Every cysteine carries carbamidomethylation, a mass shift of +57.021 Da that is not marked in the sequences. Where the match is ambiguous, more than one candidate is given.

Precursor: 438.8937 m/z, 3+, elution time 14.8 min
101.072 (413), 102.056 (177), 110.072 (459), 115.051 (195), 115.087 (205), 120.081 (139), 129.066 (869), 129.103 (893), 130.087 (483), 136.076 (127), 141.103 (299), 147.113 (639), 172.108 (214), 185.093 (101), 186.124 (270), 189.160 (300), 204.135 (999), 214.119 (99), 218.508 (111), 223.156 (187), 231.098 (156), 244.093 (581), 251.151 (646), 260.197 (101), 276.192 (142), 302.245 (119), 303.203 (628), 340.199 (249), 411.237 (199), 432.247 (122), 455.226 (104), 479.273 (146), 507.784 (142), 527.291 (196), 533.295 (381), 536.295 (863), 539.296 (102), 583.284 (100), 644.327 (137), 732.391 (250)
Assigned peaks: 147.113 y1; 204.135 y2; 303.203 y3; 432.247 y4; 533.295 y5; 732.391 y7; 536.295 y9^2; 129.066 b2; 244.093 b3; 583.284 b5; 129.103 y1-H2O; 130.087 y1-NH3; 186.124 y2-H2O; 644.327 y6-NH3; 527.291 y9-H2O^2; 101.072 a2; 231.098 internal TE; 340.199 internal PK[GG]; 411.237 internal PK[GG]A; 455.226 internal DPK[GG]; 539.296 internal PK[GG]AQ; 102.056 imm. E
Best match: AGDPK[GG]AQTEVGK 99%
Calculated mass: 1313.6575 Da | Error: +1.3 ppm | Backbone bonds with an ion: 8 of 11 | From protein: Wolframin (WFS1, O76024) | Residues: 97-108 | Neutral mass: 1313.659 Da | Stretches of unproven order: A1-G2, P4-K5, A6-Q7

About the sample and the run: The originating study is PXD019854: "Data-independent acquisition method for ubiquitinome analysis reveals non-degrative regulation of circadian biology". The sample analysed here came from Homo sapiens. Conditions of this sample: strain: U2OS; material: cells; treatment: MG132 (proteasome inhibitor); dose: 10 µM; time: 4 h; medium: DMEM with 10% fetal bovine serum; extract: diGly (K-ε-GG) antibody enrichment; fraction: pool P2. The sample was digested using trypsin. The instrument in this experiment was Q Exactive; ions were fragmented by HCD.